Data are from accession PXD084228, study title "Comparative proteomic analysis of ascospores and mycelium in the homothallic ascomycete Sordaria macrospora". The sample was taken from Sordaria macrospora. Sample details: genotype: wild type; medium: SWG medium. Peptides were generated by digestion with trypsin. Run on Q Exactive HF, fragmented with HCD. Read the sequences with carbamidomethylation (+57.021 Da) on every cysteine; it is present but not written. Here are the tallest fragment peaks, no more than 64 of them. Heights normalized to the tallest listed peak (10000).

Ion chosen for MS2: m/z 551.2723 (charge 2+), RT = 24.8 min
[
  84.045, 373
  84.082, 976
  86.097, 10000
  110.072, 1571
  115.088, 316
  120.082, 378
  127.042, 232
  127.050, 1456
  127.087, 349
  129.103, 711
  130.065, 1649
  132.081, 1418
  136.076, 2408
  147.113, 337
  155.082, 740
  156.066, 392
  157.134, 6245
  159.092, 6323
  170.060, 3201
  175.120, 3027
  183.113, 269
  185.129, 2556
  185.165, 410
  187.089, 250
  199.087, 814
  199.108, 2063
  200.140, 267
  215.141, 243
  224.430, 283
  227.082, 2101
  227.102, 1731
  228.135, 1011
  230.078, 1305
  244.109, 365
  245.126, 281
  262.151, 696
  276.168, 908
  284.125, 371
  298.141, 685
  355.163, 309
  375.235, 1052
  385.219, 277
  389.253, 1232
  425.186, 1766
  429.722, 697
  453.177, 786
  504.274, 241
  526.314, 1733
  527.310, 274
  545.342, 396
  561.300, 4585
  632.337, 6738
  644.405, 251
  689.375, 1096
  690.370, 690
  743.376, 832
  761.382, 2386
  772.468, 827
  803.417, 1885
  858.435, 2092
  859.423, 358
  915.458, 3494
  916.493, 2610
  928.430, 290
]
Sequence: WGPEAGEISR
How sure: 0.99
Error: +4.5 ppm | Cleavages seen: 9 of 9
Peaks accounted for:
  84.045 immonium E-H2O
  86.097 immonium L/I
  127.087 int GP-CO
  155.082 int GP
  159.092 immonium W
  175.120 y1
  199.108 int PE-CO
  227.102 int PE
  244.109 b2
  245.126 y2-NH3
  262.151 y2
  284.125 int GPE
  298.141 int PEA
  355.163 int GPEA
  375.235 y3
  429.722 y8²⁺
  504.274 y4
  561.300 y5
  632.337 y6
  743.376 y7-H2O
  761.382 y7
  858.435 y8
  915.458 y9